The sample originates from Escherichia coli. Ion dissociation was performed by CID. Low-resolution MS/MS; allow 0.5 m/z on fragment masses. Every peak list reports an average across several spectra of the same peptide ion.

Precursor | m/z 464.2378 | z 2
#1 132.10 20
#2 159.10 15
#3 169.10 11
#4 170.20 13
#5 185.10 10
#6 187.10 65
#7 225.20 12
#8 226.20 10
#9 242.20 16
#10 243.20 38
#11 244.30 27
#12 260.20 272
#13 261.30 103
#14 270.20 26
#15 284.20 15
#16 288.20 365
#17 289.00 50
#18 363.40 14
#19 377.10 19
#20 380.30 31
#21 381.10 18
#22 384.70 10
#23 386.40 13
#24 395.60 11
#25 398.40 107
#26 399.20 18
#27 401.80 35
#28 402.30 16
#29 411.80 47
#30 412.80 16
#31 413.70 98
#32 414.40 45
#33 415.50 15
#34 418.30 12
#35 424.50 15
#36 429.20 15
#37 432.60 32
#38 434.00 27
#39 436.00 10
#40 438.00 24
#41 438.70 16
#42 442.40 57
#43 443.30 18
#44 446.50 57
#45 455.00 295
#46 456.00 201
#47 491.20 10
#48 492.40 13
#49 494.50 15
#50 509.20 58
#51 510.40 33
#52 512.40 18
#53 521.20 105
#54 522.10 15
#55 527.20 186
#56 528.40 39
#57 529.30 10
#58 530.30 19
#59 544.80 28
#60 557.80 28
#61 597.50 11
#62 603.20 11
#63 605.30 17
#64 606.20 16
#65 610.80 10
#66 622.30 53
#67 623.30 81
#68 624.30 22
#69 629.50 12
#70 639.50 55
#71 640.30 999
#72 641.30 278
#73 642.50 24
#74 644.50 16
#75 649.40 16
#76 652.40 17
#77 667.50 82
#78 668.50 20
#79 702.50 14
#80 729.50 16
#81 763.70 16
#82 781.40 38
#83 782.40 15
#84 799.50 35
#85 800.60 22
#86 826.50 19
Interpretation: TWLEHNK
Match confidence: very high
PTMs: none
Elemental formula: C42H62N12O12
Calculated mass: 926.4610 Da
Organism: Escherichia coli
Stretches of unproven order: none
What each peak is: y2-H2O (243.20) | a2 (260.20) | b2-H2O (270.20) | b2 (288.20) | y3-H2O (380.30) | y3 (398.40) | y3 isotope (399.20) | y6 2+ (413.70) | precursor-H2O 2+ (455.00) | y4-H2O (509.20) | y4 (527.20) | y5-H2O (622.30) | y5-NH3 (623.30) | y5-NH3 isotope (624.30) | y5 (640.30) | y5 isotope (641.30) | b5 (667.50) | b5 isotope (668.50) | b6 (781.40) | b6 isotope (782.40)